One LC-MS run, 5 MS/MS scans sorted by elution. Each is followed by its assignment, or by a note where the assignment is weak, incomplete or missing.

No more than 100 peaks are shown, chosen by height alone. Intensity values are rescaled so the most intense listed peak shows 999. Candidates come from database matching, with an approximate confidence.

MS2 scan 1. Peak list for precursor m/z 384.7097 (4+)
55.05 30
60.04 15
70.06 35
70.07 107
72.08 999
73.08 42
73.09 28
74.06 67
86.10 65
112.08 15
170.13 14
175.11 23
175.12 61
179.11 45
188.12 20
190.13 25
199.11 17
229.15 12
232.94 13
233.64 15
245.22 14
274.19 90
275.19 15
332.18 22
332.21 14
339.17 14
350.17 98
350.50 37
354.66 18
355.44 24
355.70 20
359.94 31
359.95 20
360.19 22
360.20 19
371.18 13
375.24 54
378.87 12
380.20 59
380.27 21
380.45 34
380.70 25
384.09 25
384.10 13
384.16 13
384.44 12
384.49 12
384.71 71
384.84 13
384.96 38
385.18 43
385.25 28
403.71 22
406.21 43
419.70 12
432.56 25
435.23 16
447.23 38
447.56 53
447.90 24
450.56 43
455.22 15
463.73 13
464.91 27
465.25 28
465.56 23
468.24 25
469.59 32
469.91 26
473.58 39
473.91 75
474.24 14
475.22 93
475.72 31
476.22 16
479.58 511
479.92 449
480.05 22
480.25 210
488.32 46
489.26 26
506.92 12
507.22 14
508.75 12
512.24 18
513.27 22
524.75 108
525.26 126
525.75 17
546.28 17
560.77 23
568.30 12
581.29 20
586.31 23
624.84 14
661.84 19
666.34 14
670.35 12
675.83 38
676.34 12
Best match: VPTVNVSVVDLTVR plus a calcium ion in place of two protons (+37.947 Da), site not determined (55%); alternatively another sequence or form (45%)
Fragment matches: 72.08: immonium V | 70.07: immonium P | 274.19: y2 | 384.71: precursor^4 | 74.06: immonium T | 86.10: immonium L/I | 175.12: y1 | 380.20: precursor-H2O^4 | 375.24: y3 | 488.32: y4 | 179.11: y3-H2O^2 | 73.08: immonium V M+1 | 384.96: precursor^4 M+1 | 380.45: precursor-NH3^4 | 380.70: precursor-NH3^4 M+1 | 513.27: y9^2 | 661.84: y12-NH3^2 | 455.22: y8-NH3^2 | 463.73: y8^2 | 670.35: y12^2

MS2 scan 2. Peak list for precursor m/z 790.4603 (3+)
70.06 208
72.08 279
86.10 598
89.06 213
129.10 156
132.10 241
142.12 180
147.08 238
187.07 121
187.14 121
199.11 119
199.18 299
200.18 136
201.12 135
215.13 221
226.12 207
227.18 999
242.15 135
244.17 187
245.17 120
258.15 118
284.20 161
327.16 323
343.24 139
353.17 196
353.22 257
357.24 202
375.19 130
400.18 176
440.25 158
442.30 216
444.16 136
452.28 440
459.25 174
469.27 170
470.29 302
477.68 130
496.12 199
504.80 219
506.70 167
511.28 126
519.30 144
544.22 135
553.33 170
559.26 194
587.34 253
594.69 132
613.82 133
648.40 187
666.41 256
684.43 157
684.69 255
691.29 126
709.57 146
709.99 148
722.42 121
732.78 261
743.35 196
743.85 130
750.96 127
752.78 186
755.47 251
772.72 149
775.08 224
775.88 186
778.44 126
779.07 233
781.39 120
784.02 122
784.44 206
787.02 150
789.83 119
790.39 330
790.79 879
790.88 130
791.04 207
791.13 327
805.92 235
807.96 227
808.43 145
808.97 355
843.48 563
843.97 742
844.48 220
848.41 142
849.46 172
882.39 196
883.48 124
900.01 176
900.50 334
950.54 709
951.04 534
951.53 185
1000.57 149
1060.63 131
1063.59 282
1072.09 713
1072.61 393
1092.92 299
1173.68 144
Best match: LLGSVTIAN[+0.9840]GGVLPNIHQNLLPK (50%); alternatively another sequence or form (50%)
Fragment matches: 227.18: b2 | 1072.09: y21^2 | 950.54: y18^2 | 86.10: immonium L/I | 843.48: y16^2 | 951.04: y18^2 M+1 | 452.28: b5-H2O | 900.50: y17^2 M+1 | 470.29: b5 | 199.18: a2 | 1063.59: b21^2 | 72.08: immonium V | 353.22: b4-H2O | 666.41: b7-H2O | 587.34: y10^2 | 755.47: b8 | 807.96: y15^2 | 442.30: a5 | 784.44: precursor-H2O^3 | 900.01: y17^2 | 469.27: int QNLL | 553.33: b6-H2O | 284.20: b3 | 684.43: b7 | 1173.68: y10 | 258.15: int LGS

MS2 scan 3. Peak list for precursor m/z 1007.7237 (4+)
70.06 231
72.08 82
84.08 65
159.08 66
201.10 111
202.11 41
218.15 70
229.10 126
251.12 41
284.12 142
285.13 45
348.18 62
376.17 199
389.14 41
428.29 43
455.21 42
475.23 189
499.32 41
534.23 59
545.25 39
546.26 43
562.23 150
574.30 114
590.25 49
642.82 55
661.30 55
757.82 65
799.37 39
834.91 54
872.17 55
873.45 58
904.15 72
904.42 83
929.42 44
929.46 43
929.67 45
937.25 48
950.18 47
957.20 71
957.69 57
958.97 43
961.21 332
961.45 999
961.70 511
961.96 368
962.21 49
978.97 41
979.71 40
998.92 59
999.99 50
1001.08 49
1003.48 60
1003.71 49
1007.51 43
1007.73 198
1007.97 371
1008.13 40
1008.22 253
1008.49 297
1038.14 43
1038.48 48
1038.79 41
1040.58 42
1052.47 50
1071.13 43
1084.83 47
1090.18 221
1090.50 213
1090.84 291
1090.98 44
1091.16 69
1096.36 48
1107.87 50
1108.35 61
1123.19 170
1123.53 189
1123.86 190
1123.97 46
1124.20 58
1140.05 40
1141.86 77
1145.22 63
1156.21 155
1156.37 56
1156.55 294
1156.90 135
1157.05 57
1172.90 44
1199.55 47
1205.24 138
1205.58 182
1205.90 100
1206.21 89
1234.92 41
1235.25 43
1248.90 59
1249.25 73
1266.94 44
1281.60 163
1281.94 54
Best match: unknown

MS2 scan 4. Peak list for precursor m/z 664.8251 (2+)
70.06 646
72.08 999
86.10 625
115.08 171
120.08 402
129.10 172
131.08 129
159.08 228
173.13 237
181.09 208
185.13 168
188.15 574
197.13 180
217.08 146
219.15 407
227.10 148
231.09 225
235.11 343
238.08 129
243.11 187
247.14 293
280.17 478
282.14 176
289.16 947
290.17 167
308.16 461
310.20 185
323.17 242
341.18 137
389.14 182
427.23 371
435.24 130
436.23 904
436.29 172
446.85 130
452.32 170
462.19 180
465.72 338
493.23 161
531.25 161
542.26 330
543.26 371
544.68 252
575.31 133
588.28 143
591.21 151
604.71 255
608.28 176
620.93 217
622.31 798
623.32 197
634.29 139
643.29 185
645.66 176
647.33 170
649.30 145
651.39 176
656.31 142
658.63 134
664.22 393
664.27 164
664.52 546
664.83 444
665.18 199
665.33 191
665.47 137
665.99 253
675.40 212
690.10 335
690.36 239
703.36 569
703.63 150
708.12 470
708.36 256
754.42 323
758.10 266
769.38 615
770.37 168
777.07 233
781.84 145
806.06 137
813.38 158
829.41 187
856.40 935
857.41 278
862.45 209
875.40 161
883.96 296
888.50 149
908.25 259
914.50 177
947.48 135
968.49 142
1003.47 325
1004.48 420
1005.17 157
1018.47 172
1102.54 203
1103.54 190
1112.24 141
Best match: EPVFSFWFNR (75%); alternatively another sequence or form (25%)
Fragment matches: 72.08: immonium V | 289.16: y2 | 856.40: y6 | 436.23: y3 | 622.31: y4 | 70.06: immonium P | 769.38: y5 | 308.16: b3-H2O | 120.08: immonium F | 543.26: y8-NH3^2 | 542.26: b5-H2O | 1003.47: y7 | 857.41: y6 M+1 | 1102.54: y8 | 623.32: y4 M+1 | 1103.54: y8 M+1 | 493.23: y7-H2O^2 | 875.40: b7-H2O | 227.10: b2 | 656.31: precursor-NH3^2

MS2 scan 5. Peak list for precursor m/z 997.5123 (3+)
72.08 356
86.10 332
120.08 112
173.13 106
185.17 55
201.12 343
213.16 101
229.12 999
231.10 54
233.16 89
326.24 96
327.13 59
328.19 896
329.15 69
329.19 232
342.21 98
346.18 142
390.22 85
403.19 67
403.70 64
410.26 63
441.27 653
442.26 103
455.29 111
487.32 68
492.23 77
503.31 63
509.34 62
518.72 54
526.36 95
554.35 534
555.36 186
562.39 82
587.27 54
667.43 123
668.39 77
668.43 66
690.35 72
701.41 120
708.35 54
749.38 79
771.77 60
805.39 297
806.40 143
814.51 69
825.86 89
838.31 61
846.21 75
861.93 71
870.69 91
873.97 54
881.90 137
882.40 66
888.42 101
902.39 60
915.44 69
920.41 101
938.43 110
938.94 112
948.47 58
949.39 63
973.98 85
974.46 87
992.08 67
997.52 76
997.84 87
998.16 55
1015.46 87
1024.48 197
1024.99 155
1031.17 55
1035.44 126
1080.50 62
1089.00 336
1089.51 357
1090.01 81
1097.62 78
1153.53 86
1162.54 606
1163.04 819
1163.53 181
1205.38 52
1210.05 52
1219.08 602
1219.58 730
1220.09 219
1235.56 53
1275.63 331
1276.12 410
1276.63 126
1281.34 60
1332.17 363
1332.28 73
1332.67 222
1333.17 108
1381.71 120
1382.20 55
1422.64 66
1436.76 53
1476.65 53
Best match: none found

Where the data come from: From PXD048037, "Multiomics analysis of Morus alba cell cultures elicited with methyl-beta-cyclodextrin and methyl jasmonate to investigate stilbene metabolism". The material is from Morus alba. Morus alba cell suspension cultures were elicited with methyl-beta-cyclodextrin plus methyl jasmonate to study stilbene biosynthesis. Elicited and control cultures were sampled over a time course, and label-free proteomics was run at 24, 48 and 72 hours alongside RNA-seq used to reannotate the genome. Experimental condition: material: suspension culture cells; extract: total protein, phenol extraction, tryptic digest; treatment: control (unelicited); time: 24 h. The enzyme used for digestion was trypsin. These are CID spectra acquired on 6550 iFunnel Q-TOF LC/MS.